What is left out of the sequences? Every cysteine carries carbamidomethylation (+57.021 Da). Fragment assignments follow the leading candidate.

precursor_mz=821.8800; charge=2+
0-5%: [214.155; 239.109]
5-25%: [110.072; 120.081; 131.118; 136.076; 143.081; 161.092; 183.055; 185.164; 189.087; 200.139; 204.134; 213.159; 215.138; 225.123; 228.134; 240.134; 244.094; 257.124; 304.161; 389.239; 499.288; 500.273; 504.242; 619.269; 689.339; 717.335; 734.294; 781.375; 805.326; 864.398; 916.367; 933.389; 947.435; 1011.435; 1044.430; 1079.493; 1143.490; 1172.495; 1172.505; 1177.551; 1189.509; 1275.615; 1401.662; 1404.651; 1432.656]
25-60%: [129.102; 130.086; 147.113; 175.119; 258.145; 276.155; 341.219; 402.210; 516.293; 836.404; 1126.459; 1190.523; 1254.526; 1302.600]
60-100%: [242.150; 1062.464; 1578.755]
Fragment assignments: [(147.113, "y1"), (276.155, "y2"), (389.239, "y3"), (189.087, "b2"), (402.210, "b4"), (717.335, "b6"), (864.398, "b7"), (1011.435, "b8"), (1126.459, "b9"), (1254.526, "b10"), (129.102, "y1-H2O"), (130.086, "y1-NH3"), (258.145, "y2-H2O"), (499.288, "y4-H2O"), (500.273, "y4-NH3"), (1177.551, "y9-CH4SO"), (947.435, "b8-CH4SO"), (1062.464, "b9-CH4SO"), (1190.523, "b10-CH4SO"), (1432.656, "b12-CH4SO"), (161.092, "a2"), (689.339, "a6"), (836.404, "a7"), (120.081, "imm(F)")]
Call: STGRPW[+31.9898]FM[+15.9949]DQLEK
Estimated confidence: good
Lower-ranked matches: -
Molecular formula: C71H107N19O24S; Calculated monoisotopic mass: 1641.7457 Da; Precursor mass error: -0.2 ppm; Share of listed intensity explained: 47%; Backbone bonds with an ion: 9 of 12; Precursor neutral mass: 1641.745 Da; Order not shown by the fragments: S1-T2, G3-R4, P5-W6

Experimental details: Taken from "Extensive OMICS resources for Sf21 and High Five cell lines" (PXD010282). Organisms in this study: Spodoptera frugiperda and Trichoplusia ni. The sample: strain: Sf21; material: cells; extract: tryptic peptides, high pH reversed-phase prefractionated; method: MaxQuant Andromeda peak list, HCD FTMS. Digestion: trypsin. Where isotope peaks gave a fragment's charge, it was converted to its singly charged m/z.